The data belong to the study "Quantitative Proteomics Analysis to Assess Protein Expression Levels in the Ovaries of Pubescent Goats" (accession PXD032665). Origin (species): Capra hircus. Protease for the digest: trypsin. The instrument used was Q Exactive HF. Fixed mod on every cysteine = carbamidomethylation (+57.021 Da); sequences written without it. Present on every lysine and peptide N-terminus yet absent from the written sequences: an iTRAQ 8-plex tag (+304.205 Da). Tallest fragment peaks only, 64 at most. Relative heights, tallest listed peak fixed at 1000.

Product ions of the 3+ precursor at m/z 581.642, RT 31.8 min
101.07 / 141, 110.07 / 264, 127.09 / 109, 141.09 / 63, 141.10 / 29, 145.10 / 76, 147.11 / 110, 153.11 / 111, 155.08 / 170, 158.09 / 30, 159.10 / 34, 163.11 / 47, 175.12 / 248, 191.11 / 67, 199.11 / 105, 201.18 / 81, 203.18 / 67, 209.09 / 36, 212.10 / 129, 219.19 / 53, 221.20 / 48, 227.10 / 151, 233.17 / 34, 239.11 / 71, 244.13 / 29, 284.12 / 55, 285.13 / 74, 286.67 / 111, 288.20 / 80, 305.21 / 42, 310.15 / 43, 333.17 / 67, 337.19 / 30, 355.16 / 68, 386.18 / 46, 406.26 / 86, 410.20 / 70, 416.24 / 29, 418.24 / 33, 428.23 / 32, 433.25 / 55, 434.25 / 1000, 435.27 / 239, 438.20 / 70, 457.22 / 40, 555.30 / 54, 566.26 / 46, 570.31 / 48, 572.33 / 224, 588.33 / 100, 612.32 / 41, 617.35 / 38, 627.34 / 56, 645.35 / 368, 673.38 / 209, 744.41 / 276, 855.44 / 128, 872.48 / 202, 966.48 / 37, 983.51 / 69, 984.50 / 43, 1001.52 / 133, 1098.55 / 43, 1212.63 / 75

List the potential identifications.
EPGGPEQATHFIR
Confidence in the match: secure, 99%

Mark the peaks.
  175.12 y1
  288.20 y2
  435.27 y3
  572.33 y4
  286.67 y4++
  673.38 y5
  337.19 y5++
  744.41 y6
  872.48 y7
  1001.52 y8
  1098.55 y9
  1212.63 y11
  434.25 b1
  588.33 b3
  645.35 b4
  158.09 y1-NH3
  418.24 y3-NH3
  555.30 y4-NH3
  855.44 y7-NH3
  428.23 y7-NH3++
  983.51 y8-H2O
  984.50 y8-NH3
  570.31 b3-H2O
  627.34 b4-H2O
  406.26 a1
  617.35 a4
  127.09 PG-CO internal
  155.08 PG internal
  199.11 PE-CO internal
  209.09 PE-H2O internal
  212.10 PGG internal
  227.10 PE internal
  239.11 TH internal
  284.12 GPE internal
  285.13 HF internal
  310.15 ATH internal
  355.16 PEQ internal
  386.18 THF internal
  438.20 PGGPE internal
  457.22 ATHF internal
  566.26 PGGPEQ internal
  101.07 imm Q
  110.07 imm H

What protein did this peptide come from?
Guanylate cyclase (NPR2, A0A452DYQ9), residues 206 to 218 (other genes whose proteins hold it: 1).

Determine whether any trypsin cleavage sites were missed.
Zero missed sites.

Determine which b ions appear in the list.
b1, b3 and b4.